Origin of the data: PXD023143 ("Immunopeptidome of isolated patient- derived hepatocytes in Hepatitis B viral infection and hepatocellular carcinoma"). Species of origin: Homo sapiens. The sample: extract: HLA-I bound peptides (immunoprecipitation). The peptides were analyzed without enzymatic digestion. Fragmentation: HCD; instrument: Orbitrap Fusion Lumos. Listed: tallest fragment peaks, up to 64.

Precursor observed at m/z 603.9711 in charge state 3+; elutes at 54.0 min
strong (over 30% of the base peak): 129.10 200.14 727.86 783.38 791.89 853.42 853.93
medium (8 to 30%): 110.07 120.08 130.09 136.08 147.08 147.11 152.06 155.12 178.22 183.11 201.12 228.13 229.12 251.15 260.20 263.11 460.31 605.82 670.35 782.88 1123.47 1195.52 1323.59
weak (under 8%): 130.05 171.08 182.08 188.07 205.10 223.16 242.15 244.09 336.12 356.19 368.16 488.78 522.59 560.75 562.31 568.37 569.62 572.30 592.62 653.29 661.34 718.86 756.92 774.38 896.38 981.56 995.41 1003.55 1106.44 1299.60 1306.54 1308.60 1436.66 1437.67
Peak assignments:
m/z 147.11: y1+
m/z 260.20: y2+
m/z 460.31: y4+
m/z 488.78: y9++
m/z 562.31: y10++
m/z 605.82: y11++
m/z 670.35: y12++
m/z 727.86: y13++
m/z 791.89: y14++
m/z 228.13: b2+
m/z 356.19: b3+
m/z 129.10: y1-H2O+
m/z 130.09: y1-NH3+
m/z 661.34: y12-H2O++
m/z 718.86: y13-H2O++
m/z 782.88: y14-H2O++
m/z 783.38: y14-NH3++
m/z 200.14: a2+
m/z 183.11: internal-SL-H2O
m/z 201.12: internal-SL
m/z 242.15: internal-LQ
m/z 244.09: internal-QD
m/z 120.08: Imm-F
Potential peptides:
1. NLQDESFTRGSDSLIK | near certain
Modifications: none
Formula: C76H124N22O29
Theoretical neutral mass: 1808.8905 Da
Precursor mass error: +0.6 ppm
Explained intensity: 60%
Bonds covered: 9 of 15
Source protein: Prohibitin-2 (PHB2, Q99623)
Position in protein: 281-296
Precursor neutral mass: 1808.891 Da
Order not fixed by the main ion series: N1-L2, T8-D12, S13-L14